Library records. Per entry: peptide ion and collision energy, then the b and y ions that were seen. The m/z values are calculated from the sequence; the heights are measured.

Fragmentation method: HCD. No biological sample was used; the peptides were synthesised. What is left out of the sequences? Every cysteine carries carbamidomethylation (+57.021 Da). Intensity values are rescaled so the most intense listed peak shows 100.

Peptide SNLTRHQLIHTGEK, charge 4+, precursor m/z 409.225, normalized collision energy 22
147.113 <7> [y1] 202.082 <31> [b2]
217.616 <5> [y4++] 276.155 <1> [y2]
286.145 <4> [y5++] 286.661 <1> [b5++]
315.166 <3> [b3] 333.177 <7> [y3]
342.687 <2> [y6++] 354.861 <2> [y9+++]
355.191 <4> [b6++] 399.229 <3> [y7++]
400.891 <10> [b10+++] 406.895 <6> [y10+++]
416.214 <2> [b4] 419.220 <4> [b7++]
434.225 <13> [y4] 434.574 <9> [b11+++]
440.577 <46> [y11+++] 463.259 <5> [y8++]
475.762 <6> [b8++] 478.272 <100> [y12+++]
496.595 <9> [b13+++] 516.286 <29> [y13+++]
531.788 <5> [y9++] 532.304 <9> [b9++]
571.283 <8> [y5] 600.833 <4> [b10++]
609.839 <1> [y10++] 651.357 <1> [b11++]
660.363 <5> [y11++] 684.367 <4> [y6]
709.374 <2> [b6] 797.452 <2> [y7]

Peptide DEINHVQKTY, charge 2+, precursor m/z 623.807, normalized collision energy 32
182.081 <49> [y1] 245.077 <100> [b2]
283.129 <76> [y2] 358.161 <15> [b3]
388.208 <10> [y6++] 411.224 <41> [y3]
445.230 <13> [y7++] 472.204 <5> [b4]
501.772 <11> [y8++] 533.270 <53> [b9++]
539.282 <15> [y4] 609.263 <61> [b5]
638.351 <14> [y5] 708.331 <74> [b6]
775.410 <20> [y6] 836.390 <62> [b7]
889.453 <22> [y7] 964.485 <31> [b8]

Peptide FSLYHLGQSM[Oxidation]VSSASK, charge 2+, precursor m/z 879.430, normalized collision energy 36
147.113 <40> [y1] 234.145 <100> [y2]
235.108 <36> [b2] 305.182 <36> [y3]
348.192 <10> [b3] 392.214 <66> [y4]
479.246 <80> [y5] 578.314 <23> [y6]
624.306 <21> [y12++] 648.314 <85> [b5]
761.398 <64> [b6] 812.382 <10> [y8]
818.420 <21> [b7] 946.478 <26> [b8]
997.462 <52> [y10] 1033.510 <24> [b9]
1110.546 <33> [y11] 1247.605 <8> [y12]